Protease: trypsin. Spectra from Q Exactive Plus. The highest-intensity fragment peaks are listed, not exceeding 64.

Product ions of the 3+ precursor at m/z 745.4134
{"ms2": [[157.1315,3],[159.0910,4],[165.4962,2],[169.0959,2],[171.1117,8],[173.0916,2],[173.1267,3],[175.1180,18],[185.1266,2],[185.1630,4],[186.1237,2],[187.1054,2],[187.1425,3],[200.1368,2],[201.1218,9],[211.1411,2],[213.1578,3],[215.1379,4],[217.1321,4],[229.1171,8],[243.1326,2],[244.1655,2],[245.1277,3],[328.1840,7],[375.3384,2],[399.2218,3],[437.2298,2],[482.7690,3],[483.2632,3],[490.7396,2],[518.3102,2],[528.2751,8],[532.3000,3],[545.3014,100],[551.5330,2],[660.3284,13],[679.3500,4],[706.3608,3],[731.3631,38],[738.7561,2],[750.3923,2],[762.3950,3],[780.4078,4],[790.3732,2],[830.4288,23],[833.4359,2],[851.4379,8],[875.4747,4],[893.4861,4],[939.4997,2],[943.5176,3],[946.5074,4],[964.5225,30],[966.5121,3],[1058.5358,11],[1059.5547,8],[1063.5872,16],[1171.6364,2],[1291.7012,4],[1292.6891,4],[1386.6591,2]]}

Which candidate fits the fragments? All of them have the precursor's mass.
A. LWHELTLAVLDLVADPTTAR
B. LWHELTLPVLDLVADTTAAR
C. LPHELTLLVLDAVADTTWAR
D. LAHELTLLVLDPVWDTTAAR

A.

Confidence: 99%
Peak identities:
175.1180 → y1
545.3014 → y5
660.3284 → y6
731.3631 → y7
830.4288 → y8
943.5176 → y9
1058.5358 → y10
1171.6364 → y11
437.2298 → b3
679.3500 → b5
780.4078 → b6
893.4861 → b7
964.5225 → b8
482.7690 → b8(2+)
1063.5872 → b9
532.3000 → b9(2+)
1291.7012 → b11
528.2751 → y5-17
762.3950 → b6-18
875.4747 → b7-18
946.5074 → b8-18
157.1315 → internal LA-28
171.1117 → internal AV
173.0916 → internal TA
185.1266 → internal LA
185.1630 → internal VL-28
187.1425 → internal LT-28
201.1218 → internal LD-28
213.1578 → internal VL
215.1379 → internal LT
229.1171 → internal LD
243.1326 → internal EL
328.1840 → internal VLD
399.2218 → internal AVLD
159.0910 → immonium W